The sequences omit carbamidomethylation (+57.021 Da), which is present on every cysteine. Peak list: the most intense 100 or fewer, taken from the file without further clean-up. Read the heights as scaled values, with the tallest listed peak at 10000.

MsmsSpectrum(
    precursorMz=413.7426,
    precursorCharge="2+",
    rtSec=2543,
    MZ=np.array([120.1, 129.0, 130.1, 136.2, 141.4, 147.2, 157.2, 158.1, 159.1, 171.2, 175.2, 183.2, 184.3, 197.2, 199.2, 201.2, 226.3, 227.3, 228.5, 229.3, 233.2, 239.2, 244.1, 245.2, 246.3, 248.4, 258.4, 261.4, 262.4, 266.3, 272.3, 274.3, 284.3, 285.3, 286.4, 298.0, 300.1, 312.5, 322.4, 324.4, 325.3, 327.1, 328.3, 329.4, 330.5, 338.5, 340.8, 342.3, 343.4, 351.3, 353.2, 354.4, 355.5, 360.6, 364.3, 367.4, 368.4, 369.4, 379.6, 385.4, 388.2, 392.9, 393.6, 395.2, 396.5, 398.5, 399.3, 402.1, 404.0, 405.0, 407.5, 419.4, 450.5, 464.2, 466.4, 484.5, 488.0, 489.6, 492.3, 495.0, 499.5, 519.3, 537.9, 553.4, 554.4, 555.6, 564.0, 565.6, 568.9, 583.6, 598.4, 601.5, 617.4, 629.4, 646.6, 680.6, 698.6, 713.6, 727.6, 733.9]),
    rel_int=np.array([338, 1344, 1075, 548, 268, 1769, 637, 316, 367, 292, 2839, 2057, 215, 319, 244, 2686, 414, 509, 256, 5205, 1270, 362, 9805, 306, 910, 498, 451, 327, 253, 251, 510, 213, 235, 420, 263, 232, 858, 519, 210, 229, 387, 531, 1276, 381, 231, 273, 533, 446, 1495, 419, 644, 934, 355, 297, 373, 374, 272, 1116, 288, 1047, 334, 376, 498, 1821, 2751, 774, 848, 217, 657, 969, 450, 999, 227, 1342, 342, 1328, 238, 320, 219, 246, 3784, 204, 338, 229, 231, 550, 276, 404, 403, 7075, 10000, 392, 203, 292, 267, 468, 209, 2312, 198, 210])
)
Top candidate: LDVRVPQ
Posterior probability: 99%
Mods: none
Monoisotopic mass: 825.4709 Da
Mass error: -0.2 ppm
Share of listed intensity explained: 52%
Backbone bonds with an ion: 6 of 6
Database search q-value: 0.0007
Assignments: 147.2 [y1], 201.2 [a2], 229.3 [b2], 244.1 [y2], 300.1 [y5++ or a3], 328.3 [b3], 343.4 [y3], 405.0 [p-H2O++], 466.4 [b4-H2O], 484.5 [b4], 499.5 [y4], 583.6 [b5], 598.4 [y5], 680.6 [b6], 713.6 [y6]

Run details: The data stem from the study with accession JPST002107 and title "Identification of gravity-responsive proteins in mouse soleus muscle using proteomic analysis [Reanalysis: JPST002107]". Sampled organism(s): Mus musculus. The peptides result from digestion with trypsin. The instrument was LTQ Orbitrap Elite, and the fragmentation method was CID. The fragment scans are low resolution (about ±0.5 m/z).